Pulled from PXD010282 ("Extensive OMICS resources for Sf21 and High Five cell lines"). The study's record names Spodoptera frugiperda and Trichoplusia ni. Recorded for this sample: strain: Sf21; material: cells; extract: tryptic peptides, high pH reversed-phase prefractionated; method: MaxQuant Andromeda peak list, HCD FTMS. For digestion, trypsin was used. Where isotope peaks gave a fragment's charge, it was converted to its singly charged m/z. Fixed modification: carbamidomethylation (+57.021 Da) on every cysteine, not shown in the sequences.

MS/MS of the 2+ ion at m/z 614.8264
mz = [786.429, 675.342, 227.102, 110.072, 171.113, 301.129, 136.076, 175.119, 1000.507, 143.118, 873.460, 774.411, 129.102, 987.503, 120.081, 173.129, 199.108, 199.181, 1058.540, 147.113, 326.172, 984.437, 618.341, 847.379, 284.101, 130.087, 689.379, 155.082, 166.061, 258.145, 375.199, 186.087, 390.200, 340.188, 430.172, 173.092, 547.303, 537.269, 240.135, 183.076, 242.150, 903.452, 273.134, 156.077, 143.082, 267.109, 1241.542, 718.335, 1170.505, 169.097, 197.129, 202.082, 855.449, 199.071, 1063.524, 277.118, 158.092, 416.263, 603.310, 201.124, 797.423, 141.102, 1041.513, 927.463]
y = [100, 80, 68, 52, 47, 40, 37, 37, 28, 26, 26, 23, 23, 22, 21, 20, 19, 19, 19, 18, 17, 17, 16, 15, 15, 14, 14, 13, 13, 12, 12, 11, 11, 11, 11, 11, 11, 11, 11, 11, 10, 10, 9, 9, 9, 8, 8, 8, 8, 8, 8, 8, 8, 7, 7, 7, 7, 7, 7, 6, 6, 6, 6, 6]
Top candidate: VAANSPAAMAGLR
Confidence in the match: 99%
Calculated mass: 1227.6394 Da | Mass error: -0.9 ppm | Bond coverage: 9 of 12 | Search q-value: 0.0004 | Residues whose order the peaks leave open: V1-A2, A10-L12
Interpreted peaks: 175.119 -> y1, 416.263 -> y4, 547.303 -> y5, 618.341 -> y6, 689.379 -> y7, 786.429 -> y8, 873.460 -> y9, 987.503 -> y10, 1058.540 -> y11, 171.113 -> b2, 242.150 -> b3, 158.092 -> y1-NH3, 855.449 -> y9-H2O, 1041.513 -> y11-NH3, 143.118 -> a2, 240.135 -> int(PAA)